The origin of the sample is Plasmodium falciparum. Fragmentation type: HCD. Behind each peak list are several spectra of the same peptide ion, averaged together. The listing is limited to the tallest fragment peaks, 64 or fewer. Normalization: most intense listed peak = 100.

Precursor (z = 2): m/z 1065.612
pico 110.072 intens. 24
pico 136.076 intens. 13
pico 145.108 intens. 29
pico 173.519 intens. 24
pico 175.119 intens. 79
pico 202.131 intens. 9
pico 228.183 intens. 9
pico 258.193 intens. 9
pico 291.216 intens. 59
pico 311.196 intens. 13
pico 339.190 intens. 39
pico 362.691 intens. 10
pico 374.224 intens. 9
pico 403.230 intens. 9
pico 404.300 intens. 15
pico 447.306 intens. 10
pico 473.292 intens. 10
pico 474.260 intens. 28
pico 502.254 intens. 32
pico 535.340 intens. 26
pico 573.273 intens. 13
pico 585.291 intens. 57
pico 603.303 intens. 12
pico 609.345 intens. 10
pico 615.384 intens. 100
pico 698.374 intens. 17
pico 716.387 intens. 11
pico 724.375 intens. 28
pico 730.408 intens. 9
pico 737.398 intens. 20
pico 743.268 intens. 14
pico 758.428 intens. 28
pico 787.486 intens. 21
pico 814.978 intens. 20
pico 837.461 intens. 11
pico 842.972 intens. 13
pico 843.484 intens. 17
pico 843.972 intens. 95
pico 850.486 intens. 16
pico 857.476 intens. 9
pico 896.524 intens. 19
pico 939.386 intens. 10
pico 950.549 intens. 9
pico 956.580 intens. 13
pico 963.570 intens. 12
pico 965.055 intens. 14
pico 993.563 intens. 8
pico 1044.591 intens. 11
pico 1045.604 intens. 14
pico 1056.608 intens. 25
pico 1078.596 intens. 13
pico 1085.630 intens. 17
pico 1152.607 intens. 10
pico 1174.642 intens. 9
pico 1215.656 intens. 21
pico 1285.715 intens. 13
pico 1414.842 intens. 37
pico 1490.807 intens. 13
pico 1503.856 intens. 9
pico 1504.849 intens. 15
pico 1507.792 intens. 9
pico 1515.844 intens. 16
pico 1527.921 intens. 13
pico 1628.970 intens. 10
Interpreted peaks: y1 = 175.119 | y3 = 403.230 | y5 = 615.384 | y6 = 730.408 | y7 = 843.484 | y8 = 956.580 | y9 = 1085.630 | y11 = 1414.842 | y12 = 1527.921 | y14 2+ = 896.524 | y15 2+ = 965.055 | b1 = 202.131 | b2 = 339.190 | b3 = 502.254 | b4 = 603.303 | b5 = 716.387 | b7 = 1045.604 | b8 = 1174.642 | b11 = 1515.844 | b11 2+ = 758.428 | b12 2+ = 814.978 | b4-H2O = 585.291 | b5-H2O = 698.374 | a2 = 311.196 | a3 = 474.260 | precursor-H2O 2+ = 1056.608 | H immonium = 110.072 | Y immonium = 136.076 | intact tag = 145.108
Peptide matches:
1. [iTRAQ4plex]-GHYTIGK[iTRAQ4plex]EIIDLVLDR (0.99)
Intensity explained: 55%